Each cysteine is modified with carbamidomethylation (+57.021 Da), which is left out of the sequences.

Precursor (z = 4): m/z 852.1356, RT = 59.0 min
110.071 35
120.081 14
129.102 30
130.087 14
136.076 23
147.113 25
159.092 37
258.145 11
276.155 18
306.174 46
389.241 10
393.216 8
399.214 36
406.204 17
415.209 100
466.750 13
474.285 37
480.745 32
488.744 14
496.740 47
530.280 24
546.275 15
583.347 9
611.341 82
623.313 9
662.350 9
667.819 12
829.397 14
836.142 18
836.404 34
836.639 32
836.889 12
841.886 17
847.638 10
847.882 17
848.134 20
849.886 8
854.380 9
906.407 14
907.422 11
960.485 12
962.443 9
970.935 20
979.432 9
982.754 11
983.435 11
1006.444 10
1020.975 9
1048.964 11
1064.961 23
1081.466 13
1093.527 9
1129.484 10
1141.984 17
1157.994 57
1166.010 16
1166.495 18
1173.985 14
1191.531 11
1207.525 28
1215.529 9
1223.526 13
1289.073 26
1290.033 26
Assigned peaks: 110.07 imm(H) | 120.08 imm(F) | 129.10 y1-H2O | 130.09 y1-NH3 | 136.08 imm(Y) | 147.11 y1 | 159.09 imm(W) | 258.15 y2-H2O | 276.16 y2 | 306.17 b5++ | 389.24 y3 | 399.21 b6++ | 474.29 b4 | 480.75 b7++ | 530.28 b8++ | 583.35 a5 | 611.34 b5 | 623.31 b10++ | 847.64 precursor-H2O++++ | 847.88 precursor-NH3++++ | 848.13 precursor-NH3++++ iso1 | 849.89 y15++ | 854.38 b14++ | 960.49 b7 | 982.75 b25+++ | 1006.44 b26+++ | 1141.98 y21-CH4SO++ | 1173.99 y21++ | 1191.53 y22-CH4SO++ | 1223.53 y22++
Candidate sequences:
- RAFVHWYVGEGM[Oxidation]EEGEFSEAREDM[Oxidation]AALEK, 0.90
Mods: oxidation on M12 and oxidation on M24
Molecular formula: C148H217N39O50S2
Theoretical neutral mass: 3404.5078 Da
Precursor error: +1.6 ppm
Backbone bonds with an ion: 11 of 28
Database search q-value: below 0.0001
Observed mass: 3404.513 Da

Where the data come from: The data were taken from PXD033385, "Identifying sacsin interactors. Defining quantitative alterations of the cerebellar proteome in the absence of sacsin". The study's record names Homo sapiens and Mus musculus. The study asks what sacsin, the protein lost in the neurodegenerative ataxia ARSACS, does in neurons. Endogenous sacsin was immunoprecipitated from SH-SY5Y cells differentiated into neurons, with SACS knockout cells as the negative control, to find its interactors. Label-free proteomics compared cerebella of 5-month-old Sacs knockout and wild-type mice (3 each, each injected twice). The digestion used trypsin. Fragment ions were generated by HCD.